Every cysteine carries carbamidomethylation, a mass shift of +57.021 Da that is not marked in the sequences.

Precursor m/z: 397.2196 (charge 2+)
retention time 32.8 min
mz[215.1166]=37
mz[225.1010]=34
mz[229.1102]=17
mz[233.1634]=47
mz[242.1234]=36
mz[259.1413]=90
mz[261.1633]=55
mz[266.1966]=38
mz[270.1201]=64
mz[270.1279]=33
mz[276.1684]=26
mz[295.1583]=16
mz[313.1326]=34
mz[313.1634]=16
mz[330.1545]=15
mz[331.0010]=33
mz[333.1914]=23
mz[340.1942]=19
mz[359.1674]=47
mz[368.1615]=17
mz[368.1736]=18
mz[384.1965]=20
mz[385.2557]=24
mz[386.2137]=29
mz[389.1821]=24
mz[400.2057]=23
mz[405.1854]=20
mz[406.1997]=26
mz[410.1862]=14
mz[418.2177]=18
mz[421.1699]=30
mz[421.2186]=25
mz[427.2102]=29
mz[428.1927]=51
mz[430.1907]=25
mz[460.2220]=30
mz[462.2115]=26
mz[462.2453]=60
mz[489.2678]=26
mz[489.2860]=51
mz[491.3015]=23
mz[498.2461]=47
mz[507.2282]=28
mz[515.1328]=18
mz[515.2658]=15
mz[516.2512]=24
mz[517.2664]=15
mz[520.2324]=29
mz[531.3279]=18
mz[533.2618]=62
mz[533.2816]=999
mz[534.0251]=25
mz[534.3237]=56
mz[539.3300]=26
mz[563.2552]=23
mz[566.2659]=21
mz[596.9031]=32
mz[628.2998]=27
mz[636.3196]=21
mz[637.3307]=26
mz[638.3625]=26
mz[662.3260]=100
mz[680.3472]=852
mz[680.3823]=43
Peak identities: 462.25 = y4 | 533.28 = y5 +A | 680.35 = y6 +F | 261.16 = b2 +LF | 662.33 = b6 | 233.16 = a2
Putative peptide: LFAVCAL
Probability correct: 0.70
Measured neutral mass: 792.425 Da

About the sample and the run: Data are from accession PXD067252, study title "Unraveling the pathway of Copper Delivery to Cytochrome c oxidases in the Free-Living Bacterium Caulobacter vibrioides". The biological material was derived from Caulobacter vibrioides NA1000. Sample conditions: strain: NA1000; material: whole cells. The digestion used trypsin. Acquisition was done on timsTOF Pro.